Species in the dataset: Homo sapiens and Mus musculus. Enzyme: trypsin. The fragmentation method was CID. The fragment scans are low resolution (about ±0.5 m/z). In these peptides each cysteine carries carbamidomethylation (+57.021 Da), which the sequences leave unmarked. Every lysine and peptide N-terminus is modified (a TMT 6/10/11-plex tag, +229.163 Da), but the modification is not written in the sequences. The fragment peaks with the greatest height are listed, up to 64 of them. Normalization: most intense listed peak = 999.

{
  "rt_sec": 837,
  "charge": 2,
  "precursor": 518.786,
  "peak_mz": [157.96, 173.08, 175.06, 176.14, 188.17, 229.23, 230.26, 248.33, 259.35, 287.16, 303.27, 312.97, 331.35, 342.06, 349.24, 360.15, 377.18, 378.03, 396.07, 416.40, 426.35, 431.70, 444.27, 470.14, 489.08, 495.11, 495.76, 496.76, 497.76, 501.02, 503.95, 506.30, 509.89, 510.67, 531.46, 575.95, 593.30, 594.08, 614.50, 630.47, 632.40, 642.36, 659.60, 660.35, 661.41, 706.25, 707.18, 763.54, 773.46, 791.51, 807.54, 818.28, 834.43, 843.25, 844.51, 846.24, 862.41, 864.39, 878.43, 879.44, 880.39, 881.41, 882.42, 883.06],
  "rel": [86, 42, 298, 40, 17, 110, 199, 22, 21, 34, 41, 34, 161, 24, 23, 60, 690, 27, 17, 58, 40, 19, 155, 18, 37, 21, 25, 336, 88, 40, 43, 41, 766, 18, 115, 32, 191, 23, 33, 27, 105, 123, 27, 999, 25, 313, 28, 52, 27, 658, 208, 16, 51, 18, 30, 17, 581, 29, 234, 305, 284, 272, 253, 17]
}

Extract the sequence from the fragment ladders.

Since the precursor at m/z 518.786 has charge 2+, its neutral mass is 1035.557 Da.

y ladder (C-terminus first), start = water + proton (19.018):
y1 175.06: +156.04 = R
y3 377.18: +202.12 = tentatively A + M, or D + S, or T + T, order unknown
y4 506.30: +129.12 = E
y5 593.30: +87.00 = S
y6 706.25: +112.95 = L/I
Taking the last y ion from MH+ leaves 330.31 = T with the terminal +229.16

b series, read from the N-terminus, starting from a proton (1.007):
b1 331.35: +330.34 = T with the terminal +229.16
b2 444.27: +112.92 = L/I
b3 531.46: +87.19 = S
b4 660.35: +128.89 = E
b5 791.51: +131.16 = M
b6 862.41: +70.90 = A
Remainder from the last b ion to MH+ minus water: 156.14 = R

TISEMAR, calculated mass 1035.559 Da, is the peptide that was matched. Telling L from I takes more than these masses.

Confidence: near certain
Labelled peaks:
m/z 660.35: b_4
m/z 509.89: precursor-18^2+
m/z 377.18: y_3
m/z 791.51: b_5
m/z 862.41: b_6
m/z 706.25: y_6
m/z 175.06: y_1
m/z 593.30: y_5
m/z 331.35: b_1
m/z 444.27: b_2
m/z 642.36: b_4-18
m/z 531.46: b_3
m/z 632.40: a_4
m/z 360.15: y_3-17
m/z 416.40: a_2
m/z 834.43: a_6
m/z 303.27: a_1
m/z 506.30: y_4
m/z 426.35: b_2-18
m/z 844.51: b_6-18
m/z 707.18: y_6 M+1
m/z 773.46: b_5-18
m/z 378.03: y_3 M+1
m/z 661.41: b_4 M+1